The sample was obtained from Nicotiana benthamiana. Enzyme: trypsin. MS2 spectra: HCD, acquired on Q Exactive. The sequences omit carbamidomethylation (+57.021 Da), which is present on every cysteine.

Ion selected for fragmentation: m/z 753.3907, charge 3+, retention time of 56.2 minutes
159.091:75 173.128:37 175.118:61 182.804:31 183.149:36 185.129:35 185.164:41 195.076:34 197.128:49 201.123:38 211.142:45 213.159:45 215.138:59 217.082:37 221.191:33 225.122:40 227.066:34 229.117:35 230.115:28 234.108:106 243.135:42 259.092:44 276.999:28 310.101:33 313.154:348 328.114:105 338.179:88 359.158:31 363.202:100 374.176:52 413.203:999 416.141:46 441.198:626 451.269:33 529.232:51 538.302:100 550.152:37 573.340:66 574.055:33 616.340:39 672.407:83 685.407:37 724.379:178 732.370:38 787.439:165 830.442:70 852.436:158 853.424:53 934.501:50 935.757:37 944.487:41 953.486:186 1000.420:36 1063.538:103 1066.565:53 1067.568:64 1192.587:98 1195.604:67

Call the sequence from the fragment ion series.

A precursor at m/z 753.3907 with charge 3+ means a neutral mass of 2257.150 Da.

y series, C-terminal residue first, counted from water plus a proton (19.018):
y1 175.118: +156.100 = R
y2 338.179: +163.061 = Y
y3 451.269: +113.090 = L/I
y4 538.302: +87.033 = S
y5 724.379: +186.077 = W
y6 852.436: +128.057 = Q
y7 953.486: +101.050 = T
y8 1066.565: +113.079 = L/I
y9 1195.604: +129.039 = E
The gap from the last y ion to the whole peptide (MH+) is 1062.55, which corresponds to a gap of unknown composition

Stepping through the b ions from the N-terminus, beginning from a proton (1.007):
b 363.202: +362.195 = a gap of unknown composition
b 573.340: +210.138 = a gap that could be L/I + P
b 672.407: +99.067 = V
b 787.439: +115.032 = D
b 934.501: +147.062 = F
b 1063.538: +129.037 = E
b 1192.587: +129.049 = E

The steps fix (362.195 Da)(210.138 Da)VDFEELTQWSLYR, where a mass stands for residues that they leave open. Each L may be isoleucine.

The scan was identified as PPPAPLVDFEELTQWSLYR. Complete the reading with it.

PPPA accounts for the 362.195 gap (calc. 362.195).
PL accounts for the 210.138 gap (calc. 210.137).
Peptide mass: 2257.142 Da (calculated).

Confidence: 99%
Ion assignments:
953.486  y7
724.379  y5
787.439  b8
852.436  y6
1063.538  b10
363.202  b4
538.302  y4
1192.587  b11
338.179  y2
672.407  b7
159.091  immonium W
1195.604  y9
573.340  b6
1067.568  y8 isotope
175.118  y1
1066.565  y8
934.501  b9
451.269  y3